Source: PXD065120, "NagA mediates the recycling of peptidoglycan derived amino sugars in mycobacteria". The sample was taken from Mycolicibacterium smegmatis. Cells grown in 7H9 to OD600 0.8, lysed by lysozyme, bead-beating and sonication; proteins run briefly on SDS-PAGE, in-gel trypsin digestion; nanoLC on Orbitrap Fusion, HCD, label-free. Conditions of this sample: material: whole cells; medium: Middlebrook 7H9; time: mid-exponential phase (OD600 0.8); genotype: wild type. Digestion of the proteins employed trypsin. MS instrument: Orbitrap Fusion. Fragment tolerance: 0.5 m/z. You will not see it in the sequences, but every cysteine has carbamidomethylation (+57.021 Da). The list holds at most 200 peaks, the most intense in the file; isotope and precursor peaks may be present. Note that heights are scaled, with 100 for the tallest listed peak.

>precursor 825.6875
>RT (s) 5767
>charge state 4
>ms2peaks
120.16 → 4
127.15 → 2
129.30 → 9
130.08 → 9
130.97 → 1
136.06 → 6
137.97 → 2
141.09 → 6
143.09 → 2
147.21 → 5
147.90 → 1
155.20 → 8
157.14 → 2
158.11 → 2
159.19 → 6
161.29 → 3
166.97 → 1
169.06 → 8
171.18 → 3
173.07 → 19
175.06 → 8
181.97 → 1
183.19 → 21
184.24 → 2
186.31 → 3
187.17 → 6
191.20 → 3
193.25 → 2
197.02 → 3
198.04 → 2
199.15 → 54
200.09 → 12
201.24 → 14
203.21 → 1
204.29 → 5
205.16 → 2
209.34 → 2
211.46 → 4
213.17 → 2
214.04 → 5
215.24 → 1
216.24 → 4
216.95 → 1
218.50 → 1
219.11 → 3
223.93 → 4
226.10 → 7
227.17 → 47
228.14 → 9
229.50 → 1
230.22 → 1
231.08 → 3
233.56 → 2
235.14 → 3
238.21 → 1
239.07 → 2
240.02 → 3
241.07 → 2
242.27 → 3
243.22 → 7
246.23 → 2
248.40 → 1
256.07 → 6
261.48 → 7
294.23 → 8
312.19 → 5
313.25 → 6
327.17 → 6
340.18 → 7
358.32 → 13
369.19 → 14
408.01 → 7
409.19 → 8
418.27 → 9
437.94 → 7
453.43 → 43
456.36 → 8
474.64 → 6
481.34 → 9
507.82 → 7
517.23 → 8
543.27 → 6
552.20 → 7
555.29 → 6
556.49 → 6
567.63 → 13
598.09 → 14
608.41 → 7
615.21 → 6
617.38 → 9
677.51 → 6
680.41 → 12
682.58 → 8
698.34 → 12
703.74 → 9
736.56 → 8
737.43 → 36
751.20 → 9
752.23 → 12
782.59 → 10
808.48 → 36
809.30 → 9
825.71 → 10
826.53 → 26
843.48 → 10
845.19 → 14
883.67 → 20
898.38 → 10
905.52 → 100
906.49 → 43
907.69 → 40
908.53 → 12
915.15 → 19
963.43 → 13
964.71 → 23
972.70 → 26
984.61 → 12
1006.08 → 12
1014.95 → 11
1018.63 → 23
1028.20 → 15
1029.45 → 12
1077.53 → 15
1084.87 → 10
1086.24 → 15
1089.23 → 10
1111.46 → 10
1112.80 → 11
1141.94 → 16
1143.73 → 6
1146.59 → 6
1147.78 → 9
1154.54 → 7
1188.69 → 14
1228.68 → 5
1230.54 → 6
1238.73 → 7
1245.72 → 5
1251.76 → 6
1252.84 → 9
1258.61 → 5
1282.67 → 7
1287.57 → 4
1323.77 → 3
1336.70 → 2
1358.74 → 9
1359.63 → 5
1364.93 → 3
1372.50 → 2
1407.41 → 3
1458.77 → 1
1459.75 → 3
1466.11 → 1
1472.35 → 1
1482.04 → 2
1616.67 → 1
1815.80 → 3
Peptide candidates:
- ILLEDLNIAWAQHHSGQQVQLPAGGTSFLR | high
Theoretical neutral mass: 3298.7211 Da; Precursor mass error: -0.1 ppm; Backbone bonds with an ion: 12 of 29; Precursor neutral mass: 3298.721 Da
Ions assigned: y9 = 905.52 | a2 = 199.15 | b2 = 227.17 | y9 M+1 = 906.49 | y9 2+ = 453.43 | y8 = 808.48 | y7 = 737.43 | y10 = 1018.63 | b20 2+ = 1141.94 | b19 2+ = 1077.53 | b18 2+ = 1028.20 | y22 2+ = 1188.69 | y7 2+ = 369.19 | y6 = 680.41 | y25 2+ = 1358.74 | b11 = 1252.84 | y3-NH3 = 418.27 | y8 M+1 = 809.30 | y1 = 175.06 | imm W = 159.19 | y11 = 1146.59 | y12-NH3 = 1228.68 | y12 = 1245.72 | imm F = 120.16 | y1-NH3 = 158.11 | y1-H2O = 157.14